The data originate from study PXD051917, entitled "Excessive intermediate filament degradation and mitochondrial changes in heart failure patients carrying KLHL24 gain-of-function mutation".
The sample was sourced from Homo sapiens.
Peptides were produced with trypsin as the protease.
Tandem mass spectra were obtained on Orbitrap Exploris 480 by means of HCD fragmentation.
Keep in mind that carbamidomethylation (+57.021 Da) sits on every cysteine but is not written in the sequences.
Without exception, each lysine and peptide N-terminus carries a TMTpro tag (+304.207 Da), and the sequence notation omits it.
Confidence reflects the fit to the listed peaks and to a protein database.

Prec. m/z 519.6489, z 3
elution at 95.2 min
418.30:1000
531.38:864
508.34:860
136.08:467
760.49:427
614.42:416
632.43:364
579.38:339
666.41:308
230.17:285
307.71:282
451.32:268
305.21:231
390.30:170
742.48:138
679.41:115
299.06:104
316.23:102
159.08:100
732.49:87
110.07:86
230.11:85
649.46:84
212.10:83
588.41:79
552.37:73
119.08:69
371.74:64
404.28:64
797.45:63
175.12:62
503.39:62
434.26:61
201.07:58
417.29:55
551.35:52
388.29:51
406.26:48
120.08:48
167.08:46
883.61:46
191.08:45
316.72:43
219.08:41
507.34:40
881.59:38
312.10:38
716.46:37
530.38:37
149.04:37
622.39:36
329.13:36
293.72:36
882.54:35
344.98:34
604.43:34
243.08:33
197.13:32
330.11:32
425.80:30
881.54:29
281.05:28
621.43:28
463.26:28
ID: LLTQMSAGK (99%)
Elemental formula: C56[13C]14H123N13[15N]4O19S
Monoisotopic mass: 1555.9253 Da
Precursor mass error: -0.3 ppm
Matched intensity: 67%
Protein: Trafficking protein particle complex subunit 6B (TRAPPC6B, Q86SZ2)
Residues: 101-109
Species: Homo sapiens
Neutral mass: 1555.925 Da
Ion assignments: 159.08: int. SA, 191.08: int. MS-28, 201.07: int. MS-18, 212.10: int. TQ-18, 219.08: int. MS, 230.11: int. TQ, 305.21: whole tag, 390.30: a1, 418.30: b1, 451.32: y1, 463.26: y6^2, 503.39: a2, 508.34: y2, 531.38: b2, 579.38: y3, 604.43: a3, 614.42: b3-18, 632.43: b3, 666.41: y4, 732.49: a4, 742.48: b4-18, 760.49: b4, 797.45: y5